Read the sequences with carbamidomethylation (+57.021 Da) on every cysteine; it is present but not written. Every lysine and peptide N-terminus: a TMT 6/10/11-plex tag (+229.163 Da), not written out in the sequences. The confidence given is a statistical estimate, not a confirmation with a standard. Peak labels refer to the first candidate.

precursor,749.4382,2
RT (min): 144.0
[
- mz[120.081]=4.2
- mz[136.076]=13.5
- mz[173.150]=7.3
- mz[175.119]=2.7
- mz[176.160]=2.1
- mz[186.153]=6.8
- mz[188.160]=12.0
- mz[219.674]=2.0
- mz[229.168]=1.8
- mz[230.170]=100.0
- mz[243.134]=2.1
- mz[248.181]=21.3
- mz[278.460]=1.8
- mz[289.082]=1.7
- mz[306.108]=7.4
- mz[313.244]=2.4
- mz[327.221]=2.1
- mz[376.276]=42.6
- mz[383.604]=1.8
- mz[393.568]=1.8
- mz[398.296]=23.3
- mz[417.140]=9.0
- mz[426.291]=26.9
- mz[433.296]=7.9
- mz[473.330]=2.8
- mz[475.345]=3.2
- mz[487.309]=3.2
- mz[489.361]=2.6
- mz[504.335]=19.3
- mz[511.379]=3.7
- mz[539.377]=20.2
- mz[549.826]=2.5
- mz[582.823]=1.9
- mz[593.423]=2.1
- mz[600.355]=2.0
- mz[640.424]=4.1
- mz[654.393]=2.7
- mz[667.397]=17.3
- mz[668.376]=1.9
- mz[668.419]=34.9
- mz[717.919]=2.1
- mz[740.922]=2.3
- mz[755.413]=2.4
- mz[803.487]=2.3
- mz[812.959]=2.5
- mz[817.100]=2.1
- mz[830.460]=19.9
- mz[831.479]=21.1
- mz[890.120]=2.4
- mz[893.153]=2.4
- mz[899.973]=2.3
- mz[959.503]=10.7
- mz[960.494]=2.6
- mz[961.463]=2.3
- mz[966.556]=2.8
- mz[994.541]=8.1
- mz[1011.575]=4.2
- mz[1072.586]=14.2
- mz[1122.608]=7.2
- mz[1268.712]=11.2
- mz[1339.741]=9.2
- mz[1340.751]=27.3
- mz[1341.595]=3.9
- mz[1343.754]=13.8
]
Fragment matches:
y_1 376.276
y_2 504.335
y_3 667.397
y_4 830.460
y_5 959.503
y_6 1072.586
b_1 327.221
b_2 426.291
b_3 539.377
b_4 668.419
b_5 831.479
b_6 994.541
b_7 1122.608
y_2-17 487.309
a_2 398.296
a_3 511.379
a_4 640.424
a_5 803.487
a_6 966.556
prec-17^2 740.922
int. LE 243.134
immonium Y 136.076
whole tag 230.170
ID: PVLEYYQK
How sure: 99%
Modified residues: only the fixed ones
Monoisotopic mass: 1496.8645 Da
Precursor mass error: -1.7 ppm
Bonds covered: 7 of 7
Neutral mass: 1496.862 Da

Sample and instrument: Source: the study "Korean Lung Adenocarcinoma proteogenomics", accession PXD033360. Sample species: Homo sapiens. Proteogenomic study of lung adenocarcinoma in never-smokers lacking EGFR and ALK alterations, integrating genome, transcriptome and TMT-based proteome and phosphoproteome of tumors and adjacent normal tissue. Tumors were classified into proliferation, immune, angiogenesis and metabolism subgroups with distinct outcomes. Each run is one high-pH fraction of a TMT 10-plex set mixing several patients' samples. Sample details: material: lung tissue; clinical group: never-smoker lung adenocarcinoma without EGFR or ALK alteration; extract: tryptic peptides, high-pH reversed-phase fraction, global proteome; fraction: 15. Enzyme: trypsin. Data were collected with HCD fragmentation on Q Exactive.